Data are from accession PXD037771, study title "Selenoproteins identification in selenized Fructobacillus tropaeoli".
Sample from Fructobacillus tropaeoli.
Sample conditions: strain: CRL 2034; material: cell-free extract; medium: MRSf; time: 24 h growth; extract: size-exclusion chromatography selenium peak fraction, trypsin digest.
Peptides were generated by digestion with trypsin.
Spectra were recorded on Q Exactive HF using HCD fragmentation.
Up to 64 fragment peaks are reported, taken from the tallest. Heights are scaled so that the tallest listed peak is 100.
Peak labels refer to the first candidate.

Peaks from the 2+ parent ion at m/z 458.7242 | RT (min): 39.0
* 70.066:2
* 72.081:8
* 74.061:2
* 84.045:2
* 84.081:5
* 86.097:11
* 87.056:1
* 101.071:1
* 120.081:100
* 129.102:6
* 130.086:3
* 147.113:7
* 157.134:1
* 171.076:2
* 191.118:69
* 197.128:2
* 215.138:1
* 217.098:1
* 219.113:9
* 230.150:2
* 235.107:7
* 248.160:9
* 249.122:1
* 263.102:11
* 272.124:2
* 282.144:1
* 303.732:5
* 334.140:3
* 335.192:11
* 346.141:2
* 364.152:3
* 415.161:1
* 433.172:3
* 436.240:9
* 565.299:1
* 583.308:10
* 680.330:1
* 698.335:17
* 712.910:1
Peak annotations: y1 +K (147.113); y2 +T (248.160); y3 +S (335.192); y4 +T (436.240); y5 +F (583.308); y6 +D (698.335); b2 +AF (219.113); b3 +D (334.140); y1-H2O (129.102); y1-NH3 (130.086); y2-H2O (230.150); y5-H2O (565.299); y6-H2O (680.330); a2 (191.118); int FD-CO (235.107); int FT (249.122); int FD (263.102); int DFT-H2O (346.141); int DFT (364.152); immonium T (74.061); immonium K-NH3 (84.081); immonium F (120.081)
Matches: {"AFDFTSTK": "near certain, 99%"}
Modified residues: none | Molecular formula: C42H61N9O14 | Calculated monoisotopic mass: 915.4338 Da | Explained intensity: 86% | Bonds covered: 6 of 7 | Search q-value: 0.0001 | Protein: Ribosome-recycling factor (frr, A0ABM9MSH1) | Organism: Fructobacillus tropaeoli | Precursor neutral mass: 915.434 Da | Order taken from the database: A1-F2